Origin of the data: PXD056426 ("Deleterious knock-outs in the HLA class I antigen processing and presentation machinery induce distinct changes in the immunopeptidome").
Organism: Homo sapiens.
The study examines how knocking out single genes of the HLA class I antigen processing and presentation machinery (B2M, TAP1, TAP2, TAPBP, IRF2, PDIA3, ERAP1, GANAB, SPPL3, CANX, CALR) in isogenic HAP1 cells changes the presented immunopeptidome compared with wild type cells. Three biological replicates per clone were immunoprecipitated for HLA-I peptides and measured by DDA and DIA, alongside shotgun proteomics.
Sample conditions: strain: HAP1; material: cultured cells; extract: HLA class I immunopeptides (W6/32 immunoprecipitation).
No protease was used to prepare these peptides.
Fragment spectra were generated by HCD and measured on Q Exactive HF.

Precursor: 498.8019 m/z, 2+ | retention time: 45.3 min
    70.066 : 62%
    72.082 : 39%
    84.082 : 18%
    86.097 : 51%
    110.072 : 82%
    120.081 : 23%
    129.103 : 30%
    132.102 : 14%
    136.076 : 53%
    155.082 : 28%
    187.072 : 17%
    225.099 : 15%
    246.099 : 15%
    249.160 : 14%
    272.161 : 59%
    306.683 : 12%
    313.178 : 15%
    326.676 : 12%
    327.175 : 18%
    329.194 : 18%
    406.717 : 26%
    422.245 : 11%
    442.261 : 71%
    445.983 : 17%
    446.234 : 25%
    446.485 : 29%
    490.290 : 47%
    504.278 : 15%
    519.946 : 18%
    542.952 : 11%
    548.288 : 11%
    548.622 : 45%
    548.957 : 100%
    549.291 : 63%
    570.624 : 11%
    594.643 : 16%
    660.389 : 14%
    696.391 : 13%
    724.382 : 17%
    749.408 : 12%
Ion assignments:
- P immonium, 70.07
- L/I immonium, 86.10
- parent-17^2+, 490.29
- V immonium, 72.08
- a3, 329.19
- y1, 132.10
- b5^2+, 306.68
- b7-17, 749.41
Interpretation: REAVRPGVL
Confidence: 0.85
Not ruled out: anything else (confidence 0.15)
Mods: none
Chemical formula: C43H77N15O12
Error: +1.6 ppm
Bonds covered: 2 of 8
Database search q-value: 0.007
From protein: 2-aminoethanethiol dioxygenase (ADO, Q96SZ5)
Protein positions: 162-170
Organism: Homo sapiens
Neutral mass: 995.589 Da